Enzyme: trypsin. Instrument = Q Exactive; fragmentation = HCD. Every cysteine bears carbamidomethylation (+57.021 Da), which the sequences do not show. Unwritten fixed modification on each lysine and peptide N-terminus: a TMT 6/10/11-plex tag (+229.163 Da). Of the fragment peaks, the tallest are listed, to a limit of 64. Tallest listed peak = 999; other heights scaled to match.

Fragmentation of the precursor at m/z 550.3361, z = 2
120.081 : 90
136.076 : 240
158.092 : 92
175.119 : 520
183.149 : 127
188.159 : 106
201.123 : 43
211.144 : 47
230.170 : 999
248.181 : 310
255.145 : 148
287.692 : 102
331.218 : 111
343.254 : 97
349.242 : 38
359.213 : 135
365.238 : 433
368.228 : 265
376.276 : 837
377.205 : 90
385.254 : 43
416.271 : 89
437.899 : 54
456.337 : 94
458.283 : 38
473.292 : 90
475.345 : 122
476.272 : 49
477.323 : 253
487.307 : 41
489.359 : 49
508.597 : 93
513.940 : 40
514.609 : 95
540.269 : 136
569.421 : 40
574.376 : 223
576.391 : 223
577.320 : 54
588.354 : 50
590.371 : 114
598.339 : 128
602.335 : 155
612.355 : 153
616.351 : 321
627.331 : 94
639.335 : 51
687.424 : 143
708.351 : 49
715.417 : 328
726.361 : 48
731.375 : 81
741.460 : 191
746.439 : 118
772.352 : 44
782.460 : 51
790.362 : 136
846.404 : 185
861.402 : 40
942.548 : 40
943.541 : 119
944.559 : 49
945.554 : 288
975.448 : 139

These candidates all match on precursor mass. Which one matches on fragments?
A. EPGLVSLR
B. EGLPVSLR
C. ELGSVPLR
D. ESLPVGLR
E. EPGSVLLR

Answer: C
Matched fragment ions of the b and y series: 3 for A, 3 for B, 6 for C, 3 for D and 3 for E.

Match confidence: high
What each peak is: 158.092 (y1-NH3), 175.119 (y1), 230.170 (tag ion), 331.218 (a1), 359.213 (b1), 368.228 (y3-NH3), 385.254 (y3), 588.354 (a4), 598.339 (b4-H2O), 616.351 (b4), 687.424 (a5), 715.417 (b5), 741.460 (y7)